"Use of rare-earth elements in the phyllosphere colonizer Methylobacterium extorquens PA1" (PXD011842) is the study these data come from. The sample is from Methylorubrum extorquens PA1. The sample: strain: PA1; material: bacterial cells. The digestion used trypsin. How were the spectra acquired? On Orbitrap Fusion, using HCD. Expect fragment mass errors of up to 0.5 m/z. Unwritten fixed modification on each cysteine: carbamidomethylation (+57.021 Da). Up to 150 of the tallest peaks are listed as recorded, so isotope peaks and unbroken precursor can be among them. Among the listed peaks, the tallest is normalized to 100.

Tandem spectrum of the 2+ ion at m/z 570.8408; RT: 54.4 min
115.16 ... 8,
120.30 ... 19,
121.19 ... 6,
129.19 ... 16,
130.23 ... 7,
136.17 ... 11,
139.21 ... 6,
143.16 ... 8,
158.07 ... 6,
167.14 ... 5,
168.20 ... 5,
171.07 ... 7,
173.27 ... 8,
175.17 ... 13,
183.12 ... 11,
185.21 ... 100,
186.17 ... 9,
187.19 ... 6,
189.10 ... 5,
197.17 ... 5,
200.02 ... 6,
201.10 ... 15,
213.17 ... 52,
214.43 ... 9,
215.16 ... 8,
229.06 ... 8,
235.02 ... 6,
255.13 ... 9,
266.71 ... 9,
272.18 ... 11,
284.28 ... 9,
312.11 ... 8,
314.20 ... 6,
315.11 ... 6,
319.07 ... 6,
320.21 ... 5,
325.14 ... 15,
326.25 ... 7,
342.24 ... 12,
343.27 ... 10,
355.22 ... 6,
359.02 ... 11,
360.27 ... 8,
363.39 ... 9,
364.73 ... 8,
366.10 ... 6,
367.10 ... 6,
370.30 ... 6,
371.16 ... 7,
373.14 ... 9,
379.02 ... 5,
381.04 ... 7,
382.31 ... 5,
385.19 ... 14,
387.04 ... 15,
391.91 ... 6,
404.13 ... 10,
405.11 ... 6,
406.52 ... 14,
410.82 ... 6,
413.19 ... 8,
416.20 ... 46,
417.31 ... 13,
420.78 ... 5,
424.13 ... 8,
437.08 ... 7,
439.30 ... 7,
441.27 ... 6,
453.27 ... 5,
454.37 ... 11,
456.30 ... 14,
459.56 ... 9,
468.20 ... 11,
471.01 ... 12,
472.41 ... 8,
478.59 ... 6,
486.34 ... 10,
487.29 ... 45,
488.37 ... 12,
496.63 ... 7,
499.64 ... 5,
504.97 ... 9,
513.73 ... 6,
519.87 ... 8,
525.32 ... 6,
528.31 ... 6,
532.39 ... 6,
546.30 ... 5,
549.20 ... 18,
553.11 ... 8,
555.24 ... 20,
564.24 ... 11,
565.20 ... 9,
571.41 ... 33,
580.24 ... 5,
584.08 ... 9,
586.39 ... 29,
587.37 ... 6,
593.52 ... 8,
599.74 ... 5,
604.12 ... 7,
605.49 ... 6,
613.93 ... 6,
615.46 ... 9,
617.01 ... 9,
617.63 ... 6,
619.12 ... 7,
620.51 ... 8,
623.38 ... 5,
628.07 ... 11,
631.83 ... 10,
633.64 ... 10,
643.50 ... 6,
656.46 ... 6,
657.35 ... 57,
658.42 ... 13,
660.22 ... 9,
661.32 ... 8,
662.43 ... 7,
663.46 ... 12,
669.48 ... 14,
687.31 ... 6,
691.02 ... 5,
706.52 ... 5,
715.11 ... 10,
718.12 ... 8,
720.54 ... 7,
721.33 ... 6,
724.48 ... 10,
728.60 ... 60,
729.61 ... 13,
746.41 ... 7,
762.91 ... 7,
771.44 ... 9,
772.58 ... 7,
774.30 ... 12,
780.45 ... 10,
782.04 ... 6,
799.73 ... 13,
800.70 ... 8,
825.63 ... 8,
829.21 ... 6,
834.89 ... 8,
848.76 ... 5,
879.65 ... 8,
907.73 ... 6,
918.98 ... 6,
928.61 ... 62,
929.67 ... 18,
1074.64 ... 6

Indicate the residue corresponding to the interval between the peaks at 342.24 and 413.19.
The peaks are 70.95 apart, matching alanine (A) with residue mass 71.04.

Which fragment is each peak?
* 175.17 = y1 +R
* 416.20 = y4 +GAL
* 487.29 = y5 +A
* 586.39 = y6 +V
* 657.35 = y7 +A
* 728.60 = y8 +A
* 928.61 = y10 +EA
* 213.17 = b2 +LV
* 342.24 = b3 +E
* 413.19 = b4 +A
* 555.24 = b6 +AA
* 158.07 = y1-NH3
* 185.21 = a2
* 314.20 = a3
* 385.19 = a4
* 456.30 = a5
* 417.31 = y4 isotope
* 488.37 = y5 isotope
* 587.37 = y6 isotope
* 658.42 = y7 isotope
* 729.61 = y8 isotope
* 929.67 = y10 isotope

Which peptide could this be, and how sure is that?
LVEAAAVAGALR, probability 99%

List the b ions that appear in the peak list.
b2, b3, b4 and b6.

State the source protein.
Ribonuclease R (rnr, A0AAX3WLK4), residues 710 to 721.